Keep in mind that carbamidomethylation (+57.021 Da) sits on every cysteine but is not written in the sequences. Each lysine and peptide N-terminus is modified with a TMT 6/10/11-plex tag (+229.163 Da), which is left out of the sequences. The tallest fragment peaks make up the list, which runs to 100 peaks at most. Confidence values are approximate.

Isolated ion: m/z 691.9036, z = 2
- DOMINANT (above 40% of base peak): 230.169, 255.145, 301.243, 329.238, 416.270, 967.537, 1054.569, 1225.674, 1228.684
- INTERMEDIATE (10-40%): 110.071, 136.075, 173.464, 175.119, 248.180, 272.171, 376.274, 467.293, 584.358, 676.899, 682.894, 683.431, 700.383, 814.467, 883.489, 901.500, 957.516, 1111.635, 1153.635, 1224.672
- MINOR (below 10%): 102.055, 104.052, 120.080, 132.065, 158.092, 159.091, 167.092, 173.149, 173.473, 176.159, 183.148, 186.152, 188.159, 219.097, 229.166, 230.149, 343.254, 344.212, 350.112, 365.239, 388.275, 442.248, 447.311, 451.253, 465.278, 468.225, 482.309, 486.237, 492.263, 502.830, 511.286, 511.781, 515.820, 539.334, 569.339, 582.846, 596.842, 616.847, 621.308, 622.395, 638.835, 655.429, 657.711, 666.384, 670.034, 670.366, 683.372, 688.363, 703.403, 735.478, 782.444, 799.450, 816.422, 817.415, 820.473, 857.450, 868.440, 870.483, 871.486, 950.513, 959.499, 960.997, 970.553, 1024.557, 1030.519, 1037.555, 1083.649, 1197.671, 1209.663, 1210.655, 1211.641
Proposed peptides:
1. VSPAVMSPIPR | very high, 99%
PTMs: only the fixed ones
Elemental formula: C59[13C]4H108N15[15N]O16S
Theoretical neutral mass: 1381.7954 Da
Explained intensity: 52%
Cleavages seen: 9 of 10
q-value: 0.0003
Protein match: Uncharacterized protein (CTHT_0054380, G0SBQ2)
Residues: 61-71
Species: Chaetomium thermophilum
Observed mass: 1381.793 Da
Assignments:
104.05  imm M
158.09  y1-NH3
175.12  y1
230.17  tag ion
255.15  y2-NH3
272.17  y2
301.24  a1
329.24  b1
388.28  a2
416.27  b2
465.28  y4-NH3
482.31  y4
486.24  int PAVMS
569.34  y5
584.36  b4
655.43  a5
682.89  p-H2O 2+
683.43  b5
700.38  y6
799.45  y7
814.47  b6
870.48  y8
871.49  y8 iso1
883.49  b7-H2O
901.50  b7
950.51  y9-NH3
967.54  y9
1054.57  y10
1111.64  b9

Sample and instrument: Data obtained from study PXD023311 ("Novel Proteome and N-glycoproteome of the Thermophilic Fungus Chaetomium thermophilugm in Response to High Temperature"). The sample under study is from Thermochaetoides thermophila. Conditions of this sample: strain: CGMCC 3.17990; material: mycelium; medium: CCM medium; time: 3 days growth; temperature: 30, 50 and 55 °C mixed in one TMT set; fraction: 11. Digestion was done with trypsin. Spectra were acquired by HCD fragmentation; the instrument was Q Exactive Plus.